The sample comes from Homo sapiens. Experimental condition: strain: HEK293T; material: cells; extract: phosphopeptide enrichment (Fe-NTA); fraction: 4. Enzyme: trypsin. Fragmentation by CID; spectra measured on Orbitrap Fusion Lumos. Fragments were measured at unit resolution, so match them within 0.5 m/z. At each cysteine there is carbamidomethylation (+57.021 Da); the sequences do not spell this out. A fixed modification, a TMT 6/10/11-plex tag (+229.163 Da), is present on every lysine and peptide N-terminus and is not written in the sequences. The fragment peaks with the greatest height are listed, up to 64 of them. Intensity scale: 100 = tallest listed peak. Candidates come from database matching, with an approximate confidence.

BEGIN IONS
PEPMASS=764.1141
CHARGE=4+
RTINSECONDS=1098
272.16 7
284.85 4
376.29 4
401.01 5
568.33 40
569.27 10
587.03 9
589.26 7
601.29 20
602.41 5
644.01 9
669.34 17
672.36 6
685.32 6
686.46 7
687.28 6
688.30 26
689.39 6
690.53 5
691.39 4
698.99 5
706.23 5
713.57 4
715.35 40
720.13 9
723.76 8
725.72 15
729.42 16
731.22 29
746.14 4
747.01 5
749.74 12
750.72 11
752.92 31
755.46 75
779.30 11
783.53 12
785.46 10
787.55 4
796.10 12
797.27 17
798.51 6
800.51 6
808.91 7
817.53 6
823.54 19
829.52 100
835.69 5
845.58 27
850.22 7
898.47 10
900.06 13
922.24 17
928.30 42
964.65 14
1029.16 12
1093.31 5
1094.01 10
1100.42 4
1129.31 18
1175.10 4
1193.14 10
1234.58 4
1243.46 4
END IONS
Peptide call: SASNVPSGKST(+79.97)DEEEEAQTPQAPR [tentative, 45%] or SASNVPSGKS(+79.97)TDEEEEAQTPQAPR [tentative, 40%] or SASNVPS(+79.97)GKSTDEEEEAQTPQAPR [doubtful, 15%]
Protein: REST corepressor 3 (RCOR3, Q9P2K3) | Residues: 366-389 | Observed mass: 3052.427 Da
Interpreted peaks under the best match:
y2	272.16
y5²⁺	284.85
y5	568.33
y5 13C	569.27
b4	589.26
b9²⁺	644.01
y6	669.34
b5	688.30
b5 13C	689.39
y7-H2O	779.30
b6	785.46
y7	797.27
b13²⁺	900.06
b14²⁺	964.65
b15²⁺	1029.16
b17²⁺	1129.31
b18²⁺	1193.14
b19-H2O²⁺	1234.58